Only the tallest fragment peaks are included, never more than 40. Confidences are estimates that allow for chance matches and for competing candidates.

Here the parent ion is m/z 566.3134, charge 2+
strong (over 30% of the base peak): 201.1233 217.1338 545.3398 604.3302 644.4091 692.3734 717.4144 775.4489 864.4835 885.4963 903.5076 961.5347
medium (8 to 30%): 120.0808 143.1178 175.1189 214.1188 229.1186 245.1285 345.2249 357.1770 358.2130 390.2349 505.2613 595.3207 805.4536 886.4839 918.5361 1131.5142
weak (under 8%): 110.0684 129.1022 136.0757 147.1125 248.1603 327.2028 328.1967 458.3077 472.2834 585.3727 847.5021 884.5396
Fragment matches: 175.12 y1; 201.12 a2; 229.12 b2; 328.20 y3-NH3; 345.22 y3; 357.18 b3; 458.31 y4; 545.34 y5; 644.41 y6; 775.45 y7; 885.50 y8-H2O; 886.48 y8-NH3; 903.51 y8
Best match: DLQMVSIGLR, 99%
PTMs: none; Monoisotopic mass: 1130.6118 Da; Matched intensity: 44%; Cleavages seen: 7 of 9; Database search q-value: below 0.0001; Precursor neutral mass: 1130.612 Da
Likely interfering peptide: GLPFLVDAATK [z=2] - 147.11 y1; 248.16 y2; 390.23 y4; 505.26 y5; 604.33 y6; 717.41 y7; 864.48 y8; 961.53 y9

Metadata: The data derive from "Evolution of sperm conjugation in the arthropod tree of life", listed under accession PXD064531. Recorded for this sample: organism: Cuerna striata; material: spermatostyles (pooled from several males); extract: SDS-PAGE gel slice, in-gel tryptic digest; fraction: gel slice 4. The peptides result from digestion with trypsin. Acquisition was done on Orbitrap Fusion Lumos.